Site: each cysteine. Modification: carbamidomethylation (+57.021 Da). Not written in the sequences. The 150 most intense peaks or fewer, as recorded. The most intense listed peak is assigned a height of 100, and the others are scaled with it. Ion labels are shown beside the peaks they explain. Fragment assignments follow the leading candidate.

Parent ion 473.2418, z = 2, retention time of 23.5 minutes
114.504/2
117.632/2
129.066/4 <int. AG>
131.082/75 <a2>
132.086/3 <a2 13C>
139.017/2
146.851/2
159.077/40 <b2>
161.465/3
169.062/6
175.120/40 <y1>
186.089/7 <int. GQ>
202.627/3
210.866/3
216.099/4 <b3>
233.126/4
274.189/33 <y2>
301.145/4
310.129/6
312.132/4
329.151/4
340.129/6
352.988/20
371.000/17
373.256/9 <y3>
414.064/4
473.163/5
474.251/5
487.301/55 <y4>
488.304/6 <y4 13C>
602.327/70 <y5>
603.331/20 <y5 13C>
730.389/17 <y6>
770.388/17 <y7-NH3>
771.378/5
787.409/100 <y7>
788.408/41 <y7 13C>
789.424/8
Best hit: SAGQDNVVR
Certainty: 99%
PTMs: none | Explained intensity: 82% | Bond coverage: 7 of 8 | Source protein: WD repeat-containing protein 44 (WDR44, Q5JSH3) | Protein positions: 528-536 | Species: Homo sapiens | Measured neutral mass: 944.469 Da | Stretches of unproven order: S1-A2

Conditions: The sample was taken from Homo sapiens. Frag. method: HCD.